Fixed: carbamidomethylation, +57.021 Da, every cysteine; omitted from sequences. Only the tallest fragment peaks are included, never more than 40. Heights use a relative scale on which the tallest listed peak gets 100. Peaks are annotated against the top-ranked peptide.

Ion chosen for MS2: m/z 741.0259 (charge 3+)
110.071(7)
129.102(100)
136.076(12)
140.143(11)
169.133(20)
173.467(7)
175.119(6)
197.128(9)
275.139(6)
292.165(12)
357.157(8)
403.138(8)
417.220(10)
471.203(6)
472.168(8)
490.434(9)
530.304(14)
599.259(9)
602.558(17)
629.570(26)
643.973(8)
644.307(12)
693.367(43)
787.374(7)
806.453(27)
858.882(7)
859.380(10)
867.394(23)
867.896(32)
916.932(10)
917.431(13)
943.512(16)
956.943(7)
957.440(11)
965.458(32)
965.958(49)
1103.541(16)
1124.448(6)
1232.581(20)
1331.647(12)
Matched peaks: y1 = 175.119; y3 = 417.220; y4 = 530.304; y5 = 693.367; y6 = 806.453; y7 = 943.512; y8 = 1103.541; y9 = 1232.581; y10 = 1331.647; y12 2+ = 787.374; y13 2+ = 867.394; y14 2+ = 916.932; y15 2+ = 965.458; y15 3+ = 643.973; b2 = 292.165; y13-NH3 2+ = 858.882; y15-NH3 2+ = 956.943; b2-NH3 = 275.139; internal PV-CO = 169.133; internal PV = 197.128; internal PVC = 357.157; internal CNQ = 403.138; internal PVCN = 471.203; internal PVCNQ = 599.259; imm(H) = 110.071; imm(Y) = 136.076; y15 3+ isotope = 644.307; y13-NH3 2+ isotope = 859.380; y13 2+ isotope = 867.896; y14 2+ isotope = 917.431; y15-NH3 2+ isotope = 957.440; y15 2+ isotope = 965.958
Candidate peptides:
1. YKPVCNQVECHLYLNQR | secure
Modifications: only the fixed ones; Precursor mass error: -0.4 ppm; Matched intensity: 72%; Backbone bonds with an ion: 13 of 16; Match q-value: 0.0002

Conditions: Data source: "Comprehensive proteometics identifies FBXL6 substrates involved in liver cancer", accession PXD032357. Biological source: Mus musculus. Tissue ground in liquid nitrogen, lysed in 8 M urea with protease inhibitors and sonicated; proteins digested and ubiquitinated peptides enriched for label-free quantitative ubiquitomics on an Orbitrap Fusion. The sample: material: liver tissue; health: tumour-adjacent tissue. Proteins were proteolysed with trypsin. How were the spectra acquired? On Orbitrap Fusion, using HCD.